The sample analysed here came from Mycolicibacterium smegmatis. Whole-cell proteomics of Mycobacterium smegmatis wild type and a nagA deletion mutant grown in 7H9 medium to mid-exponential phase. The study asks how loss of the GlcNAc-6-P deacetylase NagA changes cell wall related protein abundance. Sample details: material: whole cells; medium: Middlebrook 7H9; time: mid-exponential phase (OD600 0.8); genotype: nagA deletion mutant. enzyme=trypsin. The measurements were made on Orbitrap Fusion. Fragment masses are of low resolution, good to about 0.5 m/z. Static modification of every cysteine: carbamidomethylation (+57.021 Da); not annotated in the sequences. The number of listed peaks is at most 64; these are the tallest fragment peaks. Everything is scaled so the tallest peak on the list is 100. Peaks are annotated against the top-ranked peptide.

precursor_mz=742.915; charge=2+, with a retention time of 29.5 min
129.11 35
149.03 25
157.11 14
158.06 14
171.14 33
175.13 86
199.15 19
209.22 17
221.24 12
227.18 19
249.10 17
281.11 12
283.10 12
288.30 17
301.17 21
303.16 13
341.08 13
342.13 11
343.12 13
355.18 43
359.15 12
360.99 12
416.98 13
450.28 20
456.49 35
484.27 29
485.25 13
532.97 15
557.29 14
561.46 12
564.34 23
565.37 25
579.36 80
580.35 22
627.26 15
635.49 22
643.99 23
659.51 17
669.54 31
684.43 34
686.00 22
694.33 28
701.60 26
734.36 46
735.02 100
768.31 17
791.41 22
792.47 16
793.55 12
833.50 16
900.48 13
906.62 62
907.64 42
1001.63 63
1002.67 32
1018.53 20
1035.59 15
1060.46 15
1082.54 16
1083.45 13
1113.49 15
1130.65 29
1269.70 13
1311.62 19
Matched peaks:
mz,ion
157.11,y1-H2O
171.14,a2
175.13,y1
199.15,b2
355.18,b3
450.28,y3
484.27,b4
485.25,b4 iso1
564.34,b5-NH3
579.36,y4
580.35,y4 iso1
643.99,y10++
694.33,y5
791.41,y6 or b7
906.62,b8
907.64,b8 iso1
1001.63,y8
1002.67,y8 iso1
1018.53,b9-NH3
1035.59,b9
1113.49,y9-NH3
1130.65,y9
1269.70,y10-NH3
Best candidate: VVREPIPDEKFR
P(correct): 99%
Mods: none
Matched intensity: 47%
Protein match: Putative Rieske 2Fe-2S iron-sulfur protein MSMEG_6410/MSMEI_6242 (MSMEG_6410, A0R635)
Residues: 377-388
Organism: Mycolicibacterium smegmatis
Neutral mass: 1483.815 Da
Residues whose order the peaks leave open: P5-P7, K10-F11